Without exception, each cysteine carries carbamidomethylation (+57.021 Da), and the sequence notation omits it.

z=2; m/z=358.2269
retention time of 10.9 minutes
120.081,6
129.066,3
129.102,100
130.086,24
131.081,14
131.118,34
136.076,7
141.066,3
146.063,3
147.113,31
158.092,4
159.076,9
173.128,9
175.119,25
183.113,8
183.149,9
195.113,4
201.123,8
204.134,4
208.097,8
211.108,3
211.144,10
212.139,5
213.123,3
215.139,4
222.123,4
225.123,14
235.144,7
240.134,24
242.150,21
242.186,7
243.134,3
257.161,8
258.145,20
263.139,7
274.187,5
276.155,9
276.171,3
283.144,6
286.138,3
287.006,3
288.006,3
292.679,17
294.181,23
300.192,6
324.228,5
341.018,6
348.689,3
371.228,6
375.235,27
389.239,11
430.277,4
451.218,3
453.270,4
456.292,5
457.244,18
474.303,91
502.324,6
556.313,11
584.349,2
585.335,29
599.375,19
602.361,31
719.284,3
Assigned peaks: y1-H2O 129.102, y1-NH3 130.086, y1 147.113, y2 204.134, b4-H2O++ 212.139, b2-NH3 225.123, b2 242.150, y3-H2O 257.161, y3-NH3 258.145, b6-H2O++ 276.171, y5 474.303, y6-NH3 585.335, y6 602.361
Top candidate: IQKAAGK
Estimated probability: 70%

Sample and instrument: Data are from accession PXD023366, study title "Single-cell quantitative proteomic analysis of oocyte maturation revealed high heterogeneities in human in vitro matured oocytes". Sample source (organism): Homo sapiens. Sample conditions: material: oocyte (single cell); time: germinal vesicle stage; treatment: none (immature). Proteolytic enzyme: trypsin. Tandem mass spectra were obtained on Q Exactive HF by means of HCD fragmentation.